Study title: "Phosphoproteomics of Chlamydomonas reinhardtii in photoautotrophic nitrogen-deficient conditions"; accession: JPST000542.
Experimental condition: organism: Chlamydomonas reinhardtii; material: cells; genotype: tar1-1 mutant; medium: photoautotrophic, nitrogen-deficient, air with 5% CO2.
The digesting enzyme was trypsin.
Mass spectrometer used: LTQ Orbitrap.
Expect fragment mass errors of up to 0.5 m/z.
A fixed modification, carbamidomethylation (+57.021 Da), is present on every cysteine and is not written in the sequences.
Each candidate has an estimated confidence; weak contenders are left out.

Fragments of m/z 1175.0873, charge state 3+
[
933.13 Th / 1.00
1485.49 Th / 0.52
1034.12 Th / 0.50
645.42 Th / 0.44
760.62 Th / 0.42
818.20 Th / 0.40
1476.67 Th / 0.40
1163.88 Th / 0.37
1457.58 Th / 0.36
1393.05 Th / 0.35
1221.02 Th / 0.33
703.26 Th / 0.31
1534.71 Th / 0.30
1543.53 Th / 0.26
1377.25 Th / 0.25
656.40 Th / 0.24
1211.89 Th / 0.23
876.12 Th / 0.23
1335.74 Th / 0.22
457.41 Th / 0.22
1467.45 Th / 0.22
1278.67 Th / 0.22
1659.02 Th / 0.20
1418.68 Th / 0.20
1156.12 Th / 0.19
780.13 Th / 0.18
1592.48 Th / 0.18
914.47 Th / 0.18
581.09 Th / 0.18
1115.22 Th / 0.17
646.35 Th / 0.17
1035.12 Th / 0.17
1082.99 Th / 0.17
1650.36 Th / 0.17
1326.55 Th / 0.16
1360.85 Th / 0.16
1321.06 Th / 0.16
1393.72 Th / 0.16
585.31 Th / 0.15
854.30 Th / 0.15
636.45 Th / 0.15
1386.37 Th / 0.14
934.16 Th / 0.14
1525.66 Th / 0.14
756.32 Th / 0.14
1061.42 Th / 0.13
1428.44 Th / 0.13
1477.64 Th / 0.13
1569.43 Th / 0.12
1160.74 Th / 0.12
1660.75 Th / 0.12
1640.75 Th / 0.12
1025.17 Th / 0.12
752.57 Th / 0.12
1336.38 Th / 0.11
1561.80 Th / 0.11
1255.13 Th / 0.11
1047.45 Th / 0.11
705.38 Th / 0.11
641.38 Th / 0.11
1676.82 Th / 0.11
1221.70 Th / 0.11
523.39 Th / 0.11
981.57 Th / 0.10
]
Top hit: AAAKDDS(ph)DDDEEDSDDDDDDEDMEEAKPAAAK [probable]; alternatively AAAKDDSDDDEEDS(ph)DDDDDDEDMEEAKPAAAK [unlikely]
The site of the modification is ambiguous.
Mods: phosphorylation on S7 | Elemental formula: C132H200N35O74PS | Error: -0.6 ppm | Intensity explained: 51% | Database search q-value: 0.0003 | Neutral mass: 3522.240 Da | Order not shown by the fragments: A1-D6, D9-E11, E12-D13, S14-D15, K27-K32
Annotation (top candidate): 933.13 y17^2+ | 1485.49 b27-H3PO4^2+ or y27-H3PO4^2+ | 1034.12 y19^2+ | 645.42 y12^2+ | 760.62 y14^2+ | 818.20 y15^2+ | 1476.67 y26^2+ | 1457.58 b13 | 1393.05 y25^2+ | 703.26 y13^2+ | 656.40 y7 | 1335.74 y24^2+ | 457.41 y5 or b5 | 1156.12 y21^2+ | 914.47 y9 | 581.09 y11^2+ | 1321.06 b24-H3PO4^2+ | 585.31 y6 | 854.30 b8 | 756.32 b8-H3PO4 | 1569.43 b29-H3PO4^2+ | 1160.74 y11 | 1025.17 y19-H2O^2+ | 641.38 b7-H3PO4 | 523.39 y10^2+